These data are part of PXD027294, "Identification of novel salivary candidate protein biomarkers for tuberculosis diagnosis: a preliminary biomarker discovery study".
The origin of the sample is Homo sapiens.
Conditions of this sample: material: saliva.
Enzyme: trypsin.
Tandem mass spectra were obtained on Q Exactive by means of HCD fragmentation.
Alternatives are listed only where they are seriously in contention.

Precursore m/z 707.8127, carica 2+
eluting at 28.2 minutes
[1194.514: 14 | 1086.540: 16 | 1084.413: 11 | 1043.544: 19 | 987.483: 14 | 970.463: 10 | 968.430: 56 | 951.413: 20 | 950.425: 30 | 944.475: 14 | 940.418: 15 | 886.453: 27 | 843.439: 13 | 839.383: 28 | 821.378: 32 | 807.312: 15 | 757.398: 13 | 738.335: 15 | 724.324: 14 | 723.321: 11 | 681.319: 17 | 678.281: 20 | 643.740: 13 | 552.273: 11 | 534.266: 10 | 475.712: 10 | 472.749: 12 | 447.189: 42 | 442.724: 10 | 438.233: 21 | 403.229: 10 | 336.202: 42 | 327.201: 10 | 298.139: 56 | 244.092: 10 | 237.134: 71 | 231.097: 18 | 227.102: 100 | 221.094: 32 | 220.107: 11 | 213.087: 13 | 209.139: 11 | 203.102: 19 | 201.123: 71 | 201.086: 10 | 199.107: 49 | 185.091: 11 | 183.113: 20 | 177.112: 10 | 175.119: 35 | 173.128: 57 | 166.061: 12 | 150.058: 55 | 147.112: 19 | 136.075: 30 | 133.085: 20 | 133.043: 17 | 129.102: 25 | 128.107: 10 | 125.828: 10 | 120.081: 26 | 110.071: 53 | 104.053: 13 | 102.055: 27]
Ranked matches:
- VHVSEEGTEPEAM, 99%
From protein: Gelsolin (GSN, P06396)
Organism: Homo sapiens
Measured neutral mass: 1413.611 Da
Termini: one end was not made by the enzyme
Residues whose order the peaks leave open: V1-H2, S4-E5, P10-E11
Interpreted peaks:
- b2, 237.134
- b9, 968.430
- int(PEA), 298.139
- y1, 150.058
- immonium H, 110.071
- b3, 336.202
- y4, 447.189
- b8-H2O, 821.378
- y2, 221.094
- b9-H2O, 950.425
- b8, 839.383
- immonium E, 102.055
- b6, 681.319
- b7, 738.335
- b11, 1194.514
- immonium M, 104.053
- a2, 209.139
- b5, 552.273
- b9-H2O 2+, 475.712
- b5-H2O, 534.266